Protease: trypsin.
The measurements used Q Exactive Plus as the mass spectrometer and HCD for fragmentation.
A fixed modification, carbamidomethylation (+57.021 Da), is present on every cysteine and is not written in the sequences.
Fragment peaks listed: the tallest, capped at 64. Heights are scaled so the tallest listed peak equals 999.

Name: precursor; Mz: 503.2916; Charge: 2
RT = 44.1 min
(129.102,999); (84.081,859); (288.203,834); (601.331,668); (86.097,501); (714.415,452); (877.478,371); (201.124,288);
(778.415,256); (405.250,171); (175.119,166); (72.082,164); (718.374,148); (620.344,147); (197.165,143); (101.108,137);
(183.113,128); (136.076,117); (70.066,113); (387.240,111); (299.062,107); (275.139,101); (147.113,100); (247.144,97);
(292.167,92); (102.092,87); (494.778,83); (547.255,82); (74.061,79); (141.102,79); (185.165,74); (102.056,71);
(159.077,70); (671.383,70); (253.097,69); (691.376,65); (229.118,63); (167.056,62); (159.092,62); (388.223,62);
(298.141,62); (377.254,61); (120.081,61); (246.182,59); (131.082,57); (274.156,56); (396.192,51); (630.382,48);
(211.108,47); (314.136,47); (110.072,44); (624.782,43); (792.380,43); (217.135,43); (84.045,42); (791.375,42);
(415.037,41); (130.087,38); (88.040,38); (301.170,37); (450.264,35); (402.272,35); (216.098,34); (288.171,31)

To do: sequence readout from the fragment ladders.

Charge 2+ and m/z 503.2916 put the neutral mass of the precursor at 1004.569 Da.

y series | from C-terminus | start H2O + H+ (19.018):
y1 175.119: +156.101 = R
y2 288.203: +113.084 = L/I
y? 601.331: +313.128 = a stretch that the mass alone does not identify
y? 714.415: +113.084 = L/I
y? 877.478: +163.063 = Y
Mass difference, last y ion to MH+: 128.10 = K

For the b series, read from the N-terminus and start from a proton (1.007):
b2 292.167: +291.160 = possibly K + Y
b3 405.250: +113.083 = L/I
b? 718.374: +313.124 = a stretch that the mass alone does not identify
From the final b ion to the whole peptide (MH+ minus water): 269.19 = possibly L/I + R

Together the steps give KYL<313.124>LR, with each open stretch written as its mass. Leu and Ile weigh the same, so both are written L.

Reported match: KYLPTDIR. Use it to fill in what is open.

The gap of 313.124 is PTD, calculated 313.127.
Calculated mass 1004.565 Da; observed 1004.569 Da.

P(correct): 99%
Assigned peaks:
- 70.07: imm(P)
- 74.06: imm(T)
- 84.08: imm(K-NH3)
- 86.10: imm(L/I)
- 88.04: imm(D)
- 101.11: a1
- 136.08: imm(Y)
- 175.12: y1
- 201.12: internal-DI-CO
- 229.12: internal-DI
- 274.16: b2-H2O
- 275.14: b2-NH3
- 288.20: y2
- 292.17: b2
- 301.17: y5^2
- 314.14: internal-PTD
- 377.25: a3
- 387.24: b3-H2O
- 388.22: b3-NH3
- 405.25: b3
- 494.78: precursor-NH3^2
- 601.33: y5
- 714.42: y6
- 718.37: b6
- 877.48: y7